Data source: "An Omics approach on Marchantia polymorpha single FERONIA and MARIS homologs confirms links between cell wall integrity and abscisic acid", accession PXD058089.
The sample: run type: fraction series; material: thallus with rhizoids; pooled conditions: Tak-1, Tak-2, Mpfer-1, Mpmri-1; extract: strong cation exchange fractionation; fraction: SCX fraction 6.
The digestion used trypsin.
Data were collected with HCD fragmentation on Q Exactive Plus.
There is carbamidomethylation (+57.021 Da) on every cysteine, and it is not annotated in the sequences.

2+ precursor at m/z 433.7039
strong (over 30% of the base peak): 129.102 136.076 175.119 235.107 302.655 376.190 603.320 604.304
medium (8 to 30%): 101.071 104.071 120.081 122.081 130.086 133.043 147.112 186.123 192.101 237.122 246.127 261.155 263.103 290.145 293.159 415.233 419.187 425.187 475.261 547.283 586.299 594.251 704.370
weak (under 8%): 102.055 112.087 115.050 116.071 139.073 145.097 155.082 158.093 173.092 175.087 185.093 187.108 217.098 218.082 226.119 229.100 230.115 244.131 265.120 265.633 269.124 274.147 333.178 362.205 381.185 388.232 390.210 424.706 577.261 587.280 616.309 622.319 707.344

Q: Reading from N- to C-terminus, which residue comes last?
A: The residue is arginine (R).

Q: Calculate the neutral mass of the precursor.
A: By the relation M = (m/z − 1.00728) × 2, M is 865.393 Da.

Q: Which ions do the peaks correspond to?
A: 175.119 [y1+ +R]; 290.145 [y2+ +D]; 419.187 [y3+ +E]; 547.283 [y4+ +K]; 274.147 [y4++]; 604.304 [y5+ +G]; 302.655 [y5++]; 376.190 [y6++ +F]; 263.103 [b2+ +DF]; 577.261 [b5+ +GKE]; 158.093 [y1-NH3+]; 265.633 [y4-NH3++]; 586.299 [y5-H2O+]; 587.280 [y5-NH3+]; 235.107 [a2+]; 425.187 [p-NH3++]; 186.123 [int. GK]; 102.055 [imm. E]; 112.087 [imm. R-NH3]; 120.081 [imm. F]

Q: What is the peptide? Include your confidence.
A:
  DFGKEDR, probability 99%

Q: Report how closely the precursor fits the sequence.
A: Computed m/z 433.7038, giving +0.3 ppm error.

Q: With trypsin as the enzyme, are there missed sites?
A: Yes; the enzyme missed 1, after K4.

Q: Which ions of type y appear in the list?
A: y1, y2, y3, y4, y5 and y6.